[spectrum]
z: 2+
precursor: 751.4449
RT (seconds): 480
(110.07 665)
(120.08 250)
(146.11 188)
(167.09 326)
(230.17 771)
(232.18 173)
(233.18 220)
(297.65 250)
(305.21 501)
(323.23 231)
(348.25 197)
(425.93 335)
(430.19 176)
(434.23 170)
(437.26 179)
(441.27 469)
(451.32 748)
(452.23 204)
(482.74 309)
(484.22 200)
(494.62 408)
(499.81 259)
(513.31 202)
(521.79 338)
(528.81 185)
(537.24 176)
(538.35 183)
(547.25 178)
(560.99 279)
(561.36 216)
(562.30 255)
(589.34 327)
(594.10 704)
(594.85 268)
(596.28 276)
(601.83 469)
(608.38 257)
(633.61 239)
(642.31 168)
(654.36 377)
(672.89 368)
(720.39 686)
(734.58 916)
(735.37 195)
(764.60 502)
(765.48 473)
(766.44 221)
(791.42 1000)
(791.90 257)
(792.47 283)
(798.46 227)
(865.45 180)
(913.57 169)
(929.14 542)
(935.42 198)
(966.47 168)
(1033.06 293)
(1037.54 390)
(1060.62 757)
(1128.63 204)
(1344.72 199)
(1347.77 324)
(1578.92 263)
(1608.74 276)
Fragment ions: 451.32 = y1, 913.57 = y5, 1060.62 = y6, 589.34 = b2, 720.39 = b3, 791.42 = b4, 765.48 = y4-NH3, 110.07 = imm(H), 120.08 = imm(F), 305.21 = tag ion
First choice: (+304.21)-HFMAIFK(+304.21)
Chance of being right: 98%
Modified residues: a TMTpro tag on the N-terminus and a TMTpro tag on K7
Calculated monoisotopic mass: 1500.8772 Da
Mass error: -1.3 ppm
Matched intensity: 26%
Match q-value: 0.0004
From protein: Advillin (AVIL, O75366)
Location: 484-490
Organism: Homo sapiens

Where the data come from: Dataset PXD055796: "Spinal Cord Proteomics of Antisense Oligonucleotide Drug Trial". This one is from Homo sapiens. The sample: run type: fraction series; material: spinal cord tissue; extract: high-pH reversed-phase peptide fraction; fraction: 49. The protease here was trypsin. Instrument and fragmentation method: Orbitrap Astral, HCD.